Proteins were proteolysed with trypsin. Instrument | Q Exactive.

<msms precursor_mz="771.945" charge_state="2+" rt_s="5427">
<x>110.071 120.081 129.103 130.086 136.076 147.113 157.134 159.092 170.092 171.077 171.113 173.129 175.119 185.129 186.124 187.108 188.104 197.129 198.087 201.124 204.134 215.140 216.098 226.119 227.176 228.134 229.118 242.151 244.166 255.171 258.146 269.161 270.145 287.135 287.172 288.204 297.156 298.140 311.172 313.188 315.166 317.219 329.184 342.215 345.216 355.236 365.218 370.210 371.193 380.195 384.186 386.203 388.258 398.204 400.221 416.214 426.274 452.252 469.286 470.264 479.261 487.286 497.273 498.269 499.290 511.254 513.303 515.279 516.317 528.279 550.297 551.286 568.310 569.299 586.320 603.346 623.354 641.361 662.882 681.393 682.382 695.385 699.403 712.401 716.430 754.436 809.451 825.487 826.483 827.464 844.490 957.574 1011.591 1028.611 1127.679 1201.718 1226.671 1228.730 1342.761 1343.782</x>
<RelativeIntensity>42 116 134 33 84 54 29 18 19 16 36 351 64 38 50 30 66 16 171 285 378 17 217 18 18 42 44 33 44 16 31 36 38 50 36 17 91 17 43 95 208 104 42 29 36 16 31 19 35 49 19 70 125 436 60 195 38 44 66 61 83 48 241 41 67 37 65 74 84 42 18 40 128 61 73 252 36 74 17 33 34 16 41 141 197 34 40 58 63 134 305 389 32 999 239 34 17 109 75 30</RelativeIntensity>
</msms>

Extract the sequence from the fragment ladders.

Since the precursor at m/z 771.945 has charge 2+, its neutral mass is 1541.875 Da.

Reading from the C-terminal end, the y series starts at water plus a proton (19.018):
y1 147.113: +128.095 = K
y2 204.134: +57.021 = G
y3 317.219: +113.085 = L/I
y4 388.258: +71.039 = A
y5 516.317: +128.059 = Q
y6 603.346: +87.029 = S
y7 716.430: +113.084 = L/I
y8 844.490: +128.060 = Q
y9 957.574: +113.084 = L/I
y10 1028.611: +71.037 = A
y11 1127.679: +99.068 = V
y12 1228.730: +101.051 = T
y13 1342.761: +114.031 = N
Gap between the last y ion and the whole peptide (MH+): 200.12 = a gap that fits L/I + S, or T + V (order open)

b series, N-terminal end first, starting from the mass of a proton (1.007):
b2 201.124: +200.117 = a gap that fits L/I + S, or T + V (order open)
b3 315.166: +114.042 = N
b4 416.214: +101.048 = T
b5 515.279: +99.065 = V
b6 586.320: +71.041 = A
b7 699.403: +113.083 = L/I
b8 827.464: +128.061 = Q
b(n) 1226.671: +399.207 = residues left unassigned
From the final b ion to the whole peptide (MH+ minus water): 298.20 = residues left unassigned

What the steps support is <gap 200.117>NTVALQLSQALGK; they leave the rest open. Read L as L or I.

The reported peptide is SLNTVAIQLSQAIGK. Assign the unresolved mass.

200.117: SL, 200.116 by calculation
Total: 1541.878 Da calculated, 1541.875 Da from the precursor.

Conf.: 0.99
Fragment annotation: 1028.611 is y10 | 398.204 is b4-H2O | 957.574 is y9 | 204.134 is y2 | 173.129 is a2 | 844.490 is y8 | 201.124 is b2 | 603.346 is y6 | 497.273 is b5-H2O | 1127.679 is y11 | 216.098 is int. NT | 315.166 is b3 | 716.430 is y7 | 416.214 is b4 | 198.087 is int. NT-H2O | 129.103 is y1-H2O | 827.464 is b8 | 568.310 is b6-H2O | 388.258 is y4 | 1228.730 is y12 | 317.219 is y3 | 313.188 is int. AIQ | 297.156 is b3-H2O | 516.317 is y5 | 1342.761 is y13 | 515.279 is b5 | 586.320 is b6 | 386.203 is int. NTVA | 499.290 is y5-NH3 | 188.104 is int. NT-CO | 826.483 is y8-H2O | 569.299 is b6-NH3 | 400.221 is int. LSQA | 147.113 is y1 | 186.124 is y2-H2O | 287.135 is int. SQA | 487.286 is a5 | 311.172 is int. LNT-H2O | 228.134 is int. LN | 329.184 is int. LNT | 699.403 is b7 | 809.451 is b8-H2O | 426.274 is int. AIQL | 185.129 is int. AI | 171.113 is int. VA | 287.172 is a3 | 682.382 is b7-NH3 | 130.086 is y1-NH3 | 242.151 is int. IQ | 681.393 is b7-H2O | 1011.591 is y10-NH3 | 187.108 is y2-NH3 | 157.134 is int. AI-CO | 370.210 is int. QAIG | 298.140 is b3-NH3 | 1226.671 is b12 | 662.882 is y13-H2O++ | 355.236 is int. IQL